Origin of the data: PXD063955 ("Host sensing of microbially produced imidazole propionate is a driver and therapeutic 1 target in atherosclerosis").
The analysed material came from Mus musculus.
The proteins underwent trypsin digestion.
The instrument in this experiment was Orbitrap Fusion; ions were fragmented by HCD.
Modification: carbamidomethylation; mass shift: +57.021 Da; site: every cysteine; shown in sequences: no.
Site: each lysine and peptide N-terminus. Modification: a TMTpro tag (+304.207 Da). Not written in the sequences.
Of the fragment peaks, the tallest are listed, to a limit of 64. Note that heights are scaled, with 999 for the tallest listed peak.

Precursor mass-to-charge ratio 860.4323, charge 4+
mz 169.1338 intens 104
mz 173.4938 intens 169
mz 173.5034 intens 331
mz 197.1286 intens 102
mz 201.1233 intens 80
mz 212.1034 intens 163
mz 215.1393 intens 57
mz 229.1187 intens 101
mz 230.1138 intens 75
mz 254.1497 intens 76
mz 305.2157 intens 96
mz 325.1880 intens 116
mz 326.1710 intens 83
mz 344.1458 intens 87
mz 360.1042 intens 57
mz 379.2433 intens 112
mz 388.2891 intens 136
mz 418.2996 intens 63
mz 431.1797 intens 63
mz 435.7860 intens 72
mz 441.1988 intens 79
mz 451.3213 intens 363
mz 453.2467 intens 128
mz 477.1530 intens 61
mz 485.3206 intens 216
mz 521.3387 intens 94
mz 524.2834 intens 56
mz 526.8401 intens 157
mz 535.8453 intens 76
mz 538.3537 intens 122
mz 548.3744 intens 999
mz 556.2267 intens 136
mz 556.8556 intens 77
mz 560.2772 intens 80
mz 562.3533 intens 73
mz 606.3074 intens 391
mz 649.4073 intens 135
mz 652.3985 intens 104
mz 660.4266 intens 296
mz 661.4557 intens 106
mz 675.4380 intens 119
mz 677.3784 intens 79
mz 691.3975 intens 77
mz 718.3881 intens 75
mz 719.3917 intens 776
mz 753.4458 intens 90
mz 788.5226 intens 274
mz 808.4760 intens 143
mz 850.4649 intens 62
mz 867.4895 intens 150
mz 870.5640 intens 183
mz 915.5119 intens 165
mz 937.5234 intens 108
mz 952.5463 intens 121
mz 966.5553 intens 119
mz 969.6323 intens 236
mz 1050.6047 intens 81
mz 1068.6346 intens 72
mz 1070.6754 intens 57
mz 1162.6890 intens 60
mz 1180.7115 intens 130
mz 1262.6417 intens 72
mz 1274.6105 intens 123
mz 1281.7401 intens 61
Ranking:
1) DGELPVEDDIDLSDVELDDLEKDEL [fairly confident, 90%]
PTMs: only the fixed ones | Molecular formula: C135[13C]14H238N28[15N]4O59 | Mass error: +1.2 ppm | Backbone bonds with an ion: 7 of 24 | From protein: Protein disulfide-isomerase A6 (Pdia6, Q922R8) | Residues: 416-440 | Taxon: Mus musculus | Neutral mass: 3437.700 Da | Order taken from the database: D1-E3, P5-V6, E7-D9, I10-D19, K22-L25
Assignments: {"305.22": "tag ion", "606.31": "b3", "691.40": "a4", "719.39": "b4", "808.48": "y4", "915.51": "b6", "937.52": "y5", "1050.60": "y6", "1262.64": "y8-H2O", "1274.61": "b9"}